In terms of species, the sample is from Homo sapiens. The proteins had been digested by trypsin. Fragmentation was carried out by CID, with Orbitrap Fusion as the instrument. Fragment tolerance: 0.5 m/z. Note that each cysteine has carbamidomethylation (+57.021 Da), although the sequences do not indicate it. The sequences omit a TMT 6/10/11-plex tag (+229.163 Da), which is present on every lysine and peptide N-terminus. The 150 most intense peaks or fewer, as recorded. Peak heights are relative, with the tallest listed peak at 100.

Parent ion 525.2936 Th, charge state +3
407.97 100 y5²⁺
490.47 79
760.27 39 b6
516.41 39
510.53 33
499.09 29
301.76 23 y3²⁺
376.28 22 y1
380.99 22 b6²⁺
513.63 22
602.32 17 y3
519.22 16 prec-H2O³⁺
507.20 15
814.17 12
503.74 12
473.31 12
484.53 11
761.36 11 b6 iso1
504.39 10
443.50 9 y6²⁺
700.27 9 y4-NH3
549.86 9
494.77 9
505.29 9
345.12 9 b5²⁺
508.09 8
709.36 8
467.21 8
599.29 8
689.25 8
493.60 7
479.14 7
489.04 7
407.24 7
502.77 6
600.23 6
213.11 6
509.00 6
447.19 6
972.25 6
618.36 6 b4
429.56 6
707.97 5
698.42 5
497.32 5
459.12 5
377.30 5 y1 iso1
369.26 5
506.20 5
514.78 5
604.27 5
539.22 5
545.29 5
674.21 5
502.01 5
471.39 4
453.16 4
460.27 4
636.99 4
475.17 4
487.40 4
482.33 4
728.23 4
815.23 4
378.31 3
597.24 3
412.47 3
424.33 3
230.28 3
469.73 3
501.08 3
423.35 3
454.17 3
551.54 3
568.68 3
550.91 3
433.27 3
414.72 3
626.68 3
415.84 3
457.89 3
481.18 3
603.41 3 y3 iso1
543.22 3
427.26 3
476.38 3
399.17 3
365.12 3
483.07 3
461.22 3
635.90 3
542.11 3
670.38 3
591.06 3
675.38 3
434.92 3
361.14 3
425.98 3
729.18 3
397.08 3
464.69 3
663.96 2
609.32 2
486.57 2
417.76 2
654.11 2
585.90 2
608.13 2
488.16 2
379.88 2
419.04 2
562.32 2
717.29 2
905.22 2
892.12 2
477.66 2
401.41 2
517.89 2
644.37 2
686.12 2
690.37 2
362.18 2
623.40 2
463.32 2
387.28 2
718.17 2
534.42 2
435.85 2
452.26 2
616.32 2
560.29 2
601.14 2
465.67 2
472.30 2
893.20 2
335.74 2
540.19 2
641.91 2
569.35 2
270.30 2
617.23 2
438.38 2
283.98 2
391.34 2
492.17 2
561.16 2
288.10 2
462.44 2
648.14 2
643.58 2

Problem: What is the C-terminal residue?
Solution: Lysine, symbol K.

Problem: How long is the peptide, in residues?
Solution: A total of 11 residues.

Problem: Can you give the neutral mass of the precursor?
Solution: Applying (m/z − 1.00728) × 3 yields 1572.859 Da.

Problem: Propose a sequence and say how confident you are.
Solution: GSMIAAPDPEK [0.98]

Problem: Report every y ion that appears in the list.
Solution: y1, y3, y5 and y6.

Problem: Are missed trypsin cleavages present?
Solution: Zero missed sites.

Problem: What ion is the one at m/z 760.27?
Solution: Peak m/z 760.27 -> b6: the first 6 residues (GSMIAA), charge 1+.